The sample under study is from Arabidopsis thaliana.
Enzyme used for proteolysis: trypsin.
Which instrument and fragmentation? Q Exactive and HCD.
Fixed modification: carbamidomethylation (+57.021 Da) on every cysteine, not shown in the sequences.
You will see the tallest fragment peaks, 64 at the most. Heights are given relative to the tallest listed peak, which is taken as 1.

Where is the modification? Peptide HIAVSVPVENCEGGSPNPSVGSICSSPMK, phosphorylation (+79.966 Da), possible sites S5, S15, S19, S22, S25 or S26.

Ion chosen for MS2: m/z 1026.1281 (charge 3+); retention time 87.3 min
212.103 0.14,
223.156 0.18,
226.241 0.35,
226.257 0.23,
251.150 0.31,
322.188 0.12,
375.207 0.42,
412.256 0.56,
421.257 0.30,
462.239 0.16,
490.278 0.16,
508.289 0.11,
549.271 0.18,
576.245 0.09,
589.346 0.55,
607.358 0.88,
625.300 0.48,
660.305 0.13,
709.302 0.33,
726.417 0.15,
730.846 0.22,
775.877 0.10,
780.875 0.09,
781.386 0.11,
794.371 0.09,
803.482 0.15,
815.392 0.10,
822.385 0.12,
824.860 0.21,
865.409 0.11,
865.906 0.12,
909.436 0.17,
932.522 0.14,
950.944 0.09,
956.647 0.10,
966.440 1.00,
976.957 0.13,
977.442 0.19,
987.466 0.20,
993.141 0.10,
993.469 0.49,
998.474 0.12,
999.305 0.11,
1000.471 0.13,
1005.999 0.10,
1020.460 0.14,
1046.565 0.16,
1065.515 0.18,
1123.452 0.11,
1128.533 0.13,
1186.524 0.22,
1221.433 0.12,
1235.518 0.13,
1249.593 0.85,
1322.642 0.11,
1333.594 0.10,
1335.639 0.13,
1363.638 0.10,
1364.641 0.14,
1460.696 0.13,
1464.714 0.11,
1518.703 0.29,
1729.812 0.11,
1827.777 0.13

The modification resides on S15; written in full, HIAVSVPVENCEGGS[+79.9663]PNPSVGSICSSPMK. Ion evidence (y12 2+ at 625.300, y14 2+ at 730.846 and y12 at 1249.593) fits S15, not S19. The site that agrees with y12 2+ at 625.300, y14 2+ at 730.846 and y12 at 1249.593 is S15 and not S22. Supporting ion data: b6 at 607.358, b8 at 803.482 and b10 at 1046.565. Fit: S15, not S5.

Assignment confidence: 0.99
Labelled peaks:
y3	375.207
y4	462.239
y5	549.271
y6	709.302
y7	822.385
y9	966.440
y10	1065.515
y12	1249.593
y12 2+	625.300
y13	1363.638
y14	1460.696
y14 2+	730.846
y23 2+	1235.518
b2	251.150
b3	322.188
b4	421.257
b5	508.289
b6	607.358
b8	803.482
b9	932.522
b10	1046.565
b12	1335.639
b17	1827.777
y23-H3PO4 2+	1186.524
b5-H2O	490.278
b6-H2O	589.346
b15-H3PO4	1518.703
b17-H3PO4	1729.812
b17-H3PO4 2+	865.409
a2	223.156
parent-H3PO4 3+	993.469
int. PN	212.103
b17-H3PO4 2+ isotope	865.906
y13 isotope	1364.641